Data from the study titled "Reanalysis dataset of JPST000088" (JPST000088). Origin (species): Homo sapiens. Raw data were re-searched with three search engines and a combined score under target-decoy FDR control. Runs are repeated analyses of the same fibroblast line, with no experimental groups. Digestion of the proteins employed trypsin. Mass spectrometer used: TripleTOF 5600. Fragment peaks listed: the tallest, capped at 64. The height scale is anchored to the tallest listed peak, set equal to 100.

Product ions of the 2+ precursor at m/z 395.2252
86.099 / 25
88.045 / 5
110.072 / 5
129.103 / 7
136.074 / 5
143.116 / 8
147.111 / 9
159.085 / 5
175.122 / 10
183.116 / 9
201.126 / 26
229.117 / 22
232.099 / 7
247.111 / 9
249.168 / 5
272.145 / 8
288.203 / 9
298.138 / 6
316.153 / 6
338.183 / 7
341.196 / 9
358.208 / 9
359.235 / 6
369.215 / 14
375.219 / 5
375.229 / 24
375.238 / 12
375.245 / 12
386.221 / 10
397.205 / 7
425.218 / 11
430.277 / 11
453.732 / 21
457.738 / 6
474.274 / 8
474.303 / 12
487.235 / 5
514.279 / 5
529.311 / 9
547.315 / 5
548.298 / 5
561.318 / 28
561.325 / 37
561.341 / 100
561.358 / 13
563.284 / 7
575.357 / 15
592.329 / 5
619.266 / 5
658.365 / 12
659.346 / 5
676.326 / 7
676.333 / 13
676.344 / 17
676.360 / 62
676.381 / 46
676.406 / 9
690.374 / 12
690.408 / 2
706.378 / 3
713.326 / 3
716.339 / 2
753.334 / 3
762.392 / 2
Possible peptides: {"LDSVSLR": "very high, 99%"}
Modifications: none | Formula: C33H60N10O12 | Calculated mass: 788.4392 Da | Precursor error: -4.3 ppm | Intensity explained: 40% | Cleavages seen: 6 of 6 | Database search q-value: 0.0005 | Measured neutral mass: 788.436 Da | Stretches of unproven order: none
Peak labels: y5 at 561.341 | y6 at 676.360 | a2 at 201.126 | imm L/I at 86.099 | b2 at 229.117 | y4 at 474.303 | y3 at 375.238 | parent-H2O^2 at 386.221 | y1 at 175.122 | y3-NH3 at 358.208 | y2 at 288.203 | b4-H2O at 397.205 | b3-H2O at 298.138 | b3 at 316.153 | y6-NH3 at 659.346